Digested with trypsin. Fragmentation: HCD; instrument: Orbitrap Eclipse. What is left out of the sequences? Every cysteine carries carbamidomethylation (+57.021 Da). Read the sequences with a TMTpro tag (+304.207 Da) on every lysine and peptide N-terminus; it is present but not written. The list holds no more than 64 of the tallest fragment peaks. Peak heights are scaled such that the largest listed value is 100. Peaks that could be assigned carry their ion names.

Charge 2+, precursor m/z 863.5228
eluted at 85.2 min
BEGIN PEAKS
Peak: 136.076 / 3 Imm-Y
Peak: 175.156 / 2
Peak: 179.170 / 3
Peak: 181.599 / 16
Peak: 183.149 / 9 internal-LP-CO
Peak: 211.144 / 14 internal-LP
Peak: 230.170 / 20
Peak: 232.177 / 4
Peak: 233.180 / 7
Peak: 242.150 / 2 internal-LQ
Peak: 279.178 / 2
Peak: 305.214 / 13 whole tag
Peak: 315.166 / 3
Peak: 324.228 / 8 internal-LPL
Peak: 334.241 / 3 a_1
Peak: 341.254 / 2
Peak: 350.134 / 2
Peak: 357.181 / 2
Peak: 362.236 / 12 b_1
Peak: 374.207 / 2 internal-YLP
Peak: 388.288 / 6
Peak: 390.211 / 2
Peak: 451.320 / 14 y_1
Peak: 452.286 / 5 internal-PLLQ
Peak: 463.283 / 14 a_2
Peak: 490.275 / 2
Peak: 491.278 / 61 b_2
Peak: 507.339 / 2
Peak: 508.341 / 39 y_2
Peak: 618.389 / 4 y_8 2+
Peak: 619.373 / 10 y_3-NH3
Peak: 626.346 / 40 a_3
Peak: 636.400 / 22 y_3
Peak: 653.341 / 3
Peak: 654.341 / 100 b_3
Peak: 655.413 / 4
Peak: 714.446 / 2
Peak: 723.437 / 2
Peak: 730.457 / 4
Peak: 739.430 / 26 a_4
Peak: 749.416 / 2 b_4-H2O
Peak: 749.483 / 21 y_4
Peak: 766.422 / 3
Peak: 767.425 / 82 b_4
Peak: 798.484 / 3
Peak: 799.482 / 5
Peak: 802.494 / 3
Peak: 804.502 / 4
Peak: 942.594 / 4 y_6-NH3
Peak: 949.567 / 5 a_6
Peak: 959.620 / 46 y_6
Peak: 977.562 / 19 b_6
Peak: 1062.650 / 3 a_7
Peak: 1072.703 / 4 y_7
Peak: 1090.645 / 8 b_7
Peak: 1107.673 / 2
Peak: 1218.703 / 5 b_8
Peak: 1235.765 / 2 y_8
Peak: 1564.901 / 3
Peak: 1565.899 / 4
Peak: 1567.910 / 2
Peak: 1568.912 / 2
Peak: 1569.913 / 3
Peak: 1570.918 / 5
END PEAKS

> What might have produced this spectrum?
GEYLPLLQGK, very strong

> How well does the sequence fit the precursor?
Referenced to the computed m/z of 863.5234, the error is -0.7 ppm.

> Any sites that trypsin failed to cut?
The peptide contains none.

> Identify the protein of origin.
Ornithine transcarbamylase, mitochondrial (Otc, P11725), residues 71 to 80.

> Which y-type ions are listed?
y1, y2, y3, y4, y6, y7 and y8.